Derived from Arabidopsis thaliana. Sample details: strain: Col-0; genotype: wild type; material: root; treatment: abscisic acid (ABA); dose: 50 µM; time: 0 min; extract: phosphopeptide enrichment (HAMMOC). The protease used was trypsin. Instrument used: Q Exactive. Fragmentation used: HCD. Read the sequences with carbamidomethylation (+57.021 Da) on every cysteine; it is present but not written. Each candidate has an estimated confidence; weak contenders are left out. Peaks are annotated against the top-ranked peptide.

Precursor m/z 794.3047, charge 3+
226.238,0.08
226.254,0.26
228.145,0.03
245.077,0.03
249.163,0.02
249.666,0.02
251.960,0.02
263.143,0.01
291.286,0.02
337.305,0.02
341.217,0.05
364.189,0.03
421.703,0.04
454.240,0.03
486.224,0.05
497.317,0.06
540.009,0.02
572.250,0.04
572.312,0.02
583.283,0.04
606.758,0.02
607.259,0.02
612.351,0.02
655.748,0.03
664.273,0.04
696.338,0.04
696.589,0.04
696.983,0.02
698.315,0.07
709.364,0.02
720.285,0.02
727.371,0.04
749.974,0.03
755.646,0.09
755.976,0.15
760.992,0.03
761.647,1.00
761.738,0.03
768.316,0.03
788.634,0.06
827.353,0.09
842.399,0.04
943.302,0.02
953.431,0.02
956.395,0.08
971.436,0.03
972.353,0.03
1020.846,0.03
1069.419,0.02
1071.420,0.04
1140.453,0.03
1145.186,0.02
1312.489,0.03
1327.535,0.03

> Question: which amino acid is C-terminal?
Lysine, i.e. K.

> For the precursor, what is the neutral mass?
That works out to 2379.892 Da: (m/z − 1.00728) × 3.

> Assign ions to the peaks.
| m/z | ion |
|---|---|
| 228.145 | b2 |
| 245.077 | internal ED |
| 249.163 | y4++ |
| 341.217 | y3 |
| 364.189 | y6++ |
| 421.703 | y7++ |
| 454.240 | b4 |
| 486.224 | y8++ |
| 497.317 | y4 |
| 572.250 | y10++ |
| 583.283 | b5 |
| 606.758 | y11-H3PO4++ |
| 607.259 | y11-H3PO4++ M+1 |
| 612.351 | y5 |
| 655.748 | y11++ |
| 664.273 | y12-H3PO4++ |
| 698.315 | b6 |
| 709.364 | y6-H2O |
| 727.371 | y6 |
| 761.647 | parent-H3PO4+++ |
| 761.738 | b13-NH3++ |
| 788.634 | parent-NH3+++ |
| 827.353 | b7 |
| 842.399 | y7 |
| 953.431 | y8-H2O |
| 956.395 | b8 |
| 971.436 | y8 |
| 1020.846 | b17++ |
| 1071.420 | b9 |
| 1312.489 | b12-H3PO4 |
| 1327.535 | y12-H3PO4 |

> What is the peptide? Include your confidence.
{"RAPEEDEEDS[Phospho]GDEDDDRPPK": "99%"}

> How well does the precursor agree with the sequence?
With a calculated m/z of 794.3065, the error comes to -2.2 ppm.